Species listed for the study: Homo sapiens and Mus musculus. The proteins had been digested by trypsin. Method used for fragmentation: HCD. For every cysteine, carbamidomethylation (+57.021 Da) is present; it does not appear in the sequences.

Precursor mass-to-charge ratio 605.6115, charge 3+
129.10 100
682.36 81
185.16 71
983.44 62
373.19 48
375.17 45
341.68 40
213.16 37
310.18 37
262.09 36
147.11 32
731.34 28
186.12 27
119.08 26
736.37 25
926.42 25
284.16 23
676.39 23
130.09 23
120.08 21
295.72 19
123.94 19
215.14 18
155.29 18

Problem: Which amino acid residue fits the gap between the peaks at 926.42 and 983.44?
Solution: The interval measures 57.02 and matches glycine (G), residue mass 57.02.

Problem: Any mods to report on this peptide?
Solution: The answer is no.

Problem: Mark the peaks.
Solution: 147.11 is y1 +K; 310.18 is y2 +Y; 682.36 is y5 +PFQ; 341.68 is y5²⁺; 926.42 is y7 +DE; 983.44 is y8 +G; 262.09 is b2 +TC; 375.17 is b3 +L; 731.34 is b6 +LNE; 129.10 is y1-H2O; 130.09 is y1-NH3; 373.19 is internal-PFQ; 120.08 is imm F

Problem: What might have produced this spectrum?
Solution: TCLLNETGDEPFQYK
Conf.: very strong, 99%
Competing matches: none

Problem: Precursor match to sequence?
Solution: A theoretical m/z of 605.6137 puts the error at -3.6 ppm.